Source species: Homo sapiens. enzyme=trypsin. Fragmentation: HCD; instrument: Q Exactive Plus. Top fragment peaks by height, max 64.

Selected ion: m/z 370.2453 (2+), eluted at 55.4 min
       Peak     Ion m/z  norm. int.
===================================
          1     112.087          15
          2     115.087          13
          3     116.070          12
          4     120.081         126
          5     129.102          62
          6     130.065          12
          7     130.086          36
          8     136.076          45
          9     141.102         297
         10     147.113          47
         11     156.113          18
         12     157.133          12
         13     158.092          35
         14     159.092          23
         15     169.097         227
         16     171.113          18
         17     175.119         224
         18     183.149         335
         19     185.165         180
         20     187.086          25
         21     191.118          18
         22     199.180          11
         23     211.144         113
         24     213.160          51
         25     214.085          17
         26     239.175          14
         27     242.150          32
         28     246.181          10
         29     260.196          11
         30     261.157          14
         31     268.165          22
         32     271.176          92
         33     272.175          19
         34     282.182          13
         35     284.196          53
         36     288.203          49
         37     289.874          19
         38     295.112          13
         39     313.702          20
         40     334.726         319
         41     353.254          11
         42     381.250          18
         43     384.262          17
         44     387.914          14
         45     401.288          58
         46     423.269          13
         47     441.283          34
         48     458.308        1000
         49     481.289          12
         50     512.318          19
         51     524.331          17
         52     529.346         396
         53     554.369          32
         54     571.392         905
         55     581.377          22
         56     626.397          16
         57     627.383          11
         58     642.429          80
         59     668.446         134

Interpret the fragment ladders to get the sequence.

Precursor m/z 370.2453, charge 2+, neutral mass 738.476 Da.

y ions read from the C-terminal end; the starting point is water plus a proton (19.018):
y1 175.119: +156.101 = R
y2 288.203: +113.084 = L/I
y3 401.288: +113.085 = L/I
y4 458.308: +57.020 = G
y5 571.392: +113.084 = L/I
y6 668.446: +97.054 = P
Step from the final y ion to the whole peptide (MH+): 71.04 = A

For the b series, read from the N-terminus and start from a proton (1.007):
b2 169.097: +168.090 = a mass that would fit A + P
b3 282.182: +113.085 = L/I

The match is the peptide APLGLLR. Its calculated mass is 738.475 Da. The mass differences alone cannot distinguish L from I.

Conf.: almost certain
Fragment matches: 112.087: immonium R-NH3 | 141.102: a2 | 158.092: y1-NH3 | 169.097: b2 | 171.113: internal-LG | 175.119: y1 | 183.149: internal-PL-CO | 211.144: internal-PL | 268.165: internal-PLG | 271.176: y2-NH3 | 282.182: b3 | 284.196: internal-LGL | 288.203: y2 | 334.726: y6^2 | 381.250: internal-PLGL | 384.262: y3-NH3 | 401.288: y3 | 441.283: y4-NH3 | 458.308: y4 | 554.369: y5-NH3 | 571.392: y5 | 668.446: y6